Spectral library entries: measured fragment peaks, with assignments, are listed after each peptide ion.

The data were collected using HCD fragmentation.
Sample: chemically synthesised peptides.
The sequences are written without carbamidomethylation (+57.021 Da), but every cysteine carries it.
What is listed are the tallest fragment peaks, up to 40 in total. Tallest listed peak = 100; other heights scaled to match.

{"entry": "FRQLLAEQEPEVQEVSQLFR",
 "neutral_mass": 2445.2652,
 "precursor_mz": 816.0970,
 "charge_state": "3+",
 "peaks": [[120.081,19,"immonium F"],[129.103,25],[136.076,19],[175.119,36,"y1+"],[199.108,37,"int. EP-CO"],[227.103,87,"int. EP"],[240.098,30,"int. EQ-H2O"],[241.082,16],[249.160,21],[258.109,31,"int. EQ"],[322.188,19,"y2+"],[326.171,25,"int. PEV"],[435.272,17,"y3+"],[454.230,16,"int. PEVQ"],[545.321,22,"b4+"],[563.333,17,"y4+"],[583.271,16,"int. PEVQE"],[630.406,21,"a5+"],[650.363,74,"y5+"],[658.407,55,"b5+"],[701.439,16],[729.443,57,"b6+"],[749.432,67,"y6+"],[830.491,16,"a7+"],[858.482,68,"b7+"],[878.474,72,"y7+"],[958.549,15,"a8+"],[986.544,40,"b8+"],[988.543,14],[989.510,21,"y8-NH3+"],[1006.531,100,"y8+"],[1030.553,20],[1031.542,15],[1087.591,79,"y9-H2O+"],[1105.601,46,"y9+"],[1115.586,93,"b9+"],[1234.650,20,"y10+"],[1314.687,21],[1331.698,77,"y11+"],[1341.682,25,"b11+"]]}
Est. probability: 0.99

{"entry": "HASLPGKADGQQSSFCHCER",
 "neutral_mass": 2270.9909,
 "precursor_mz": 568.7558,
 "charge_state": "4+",
 "peaks": [[110.072,100,"immonium H"],[120.081,25,"immonium F"],[129.103,75],[173.128,22],[175.119,18,"y1+"],[181.109,34,"a2+"],[186.124,17,"int. GK"],[209.103,96,"b2+"],[283.177,31,"int. PGK"],[296.135,23,"b3+"],[301.130,18,"y4++"],[372.712,20,"b8-H2O++"],[381.144,19,"y5++"],[381.717,21,"b8++"],[391.209,35,"b4-H2O+"],[409.220,82,"b4+"],[439.230,26,"b9++"],[454.678,15,"y6++"],[464.193,43,"y3+"],[541.709,22,"y8++"],[545.285,15,"b6-H2O+"],[563.295,40,"b6+"],[564.247,33,"p-H2O++++"],[564.502,51,"p-NH3++++"],[564.751,53,"p-NH3++++ M+1"],[580.322,21],[597.227,24,"y9-NH3++"],[601.252,64,"y4+"],[621.934,91,"y16+++"],[698.280,42,"y11++"],[712.320,19,"y19+++"],[755.794,49,"y12++"],[761.282,64,"y5+"],[791.312,50,"y13++"],[791.814,53,"y13++ M+1"],[883.867,17,"y15++"],[908.351,34,"y6+"],[932.399,36,"y16++"],[995.385,29,"y7+"],[1082.417,38,"y8+"]]}
Est. probability: 0.99